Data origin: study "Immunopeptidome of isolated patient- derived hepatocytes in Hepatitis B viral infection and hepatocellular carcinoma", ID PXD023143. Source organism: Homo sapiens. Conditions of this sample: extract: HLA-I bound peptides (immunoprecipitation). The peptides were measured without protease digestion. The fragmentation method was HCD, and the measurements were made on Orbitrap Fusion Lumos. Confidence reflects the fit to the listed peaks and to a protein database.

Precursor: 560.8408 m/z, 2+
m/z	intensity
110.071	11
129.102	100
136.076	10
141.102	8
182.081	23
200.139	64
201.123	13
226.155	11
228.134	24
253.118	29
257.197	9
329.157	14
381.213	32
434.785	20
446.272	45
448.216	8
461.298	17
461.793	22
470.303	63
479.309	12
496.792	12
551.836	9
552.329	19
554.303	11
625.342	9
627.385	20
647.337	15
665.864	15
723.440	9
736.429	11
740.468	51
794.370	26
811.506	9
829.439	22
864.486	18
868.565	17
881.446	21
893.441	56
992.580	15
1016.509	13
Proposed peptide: KKQEIIKAY
Confidence: 0.99
PTMs: none
Chemical formula: C52H89N13O14
Monoisotopic mass: 1119.6652 Da
Share of listed intensity explained: 51%
Bond coverage: 7 of 8
Protein match: DnaJ homolog subfamily C member 3 (DNAJC3, Q13217)
Position in protein: 406-414
Taxon: Homo sapiens
Observed mass: 1119.667 Da
Interpreted peaks:
- 200.139: int. KA
- 470.303: b8^2+
- 740.468: b6
- 381.213: y3
- 253.118: y2
- 182.081: y1
- 461.793: b8-NH3^2+
- 627.385: b5
- 434.785: b7^2+
- 552.329: prec-NH3^2+
- 864.486: y7
- 461.298: b8-H2O^2+
- 868.565: b7
- 992.580: y8
- 496.792: y8^2+
- 736.429: y6
- 136.076: immonium Y
- 723.440: b6-NH3
- 551.836: prec-H2O^2+
- 257.197: b2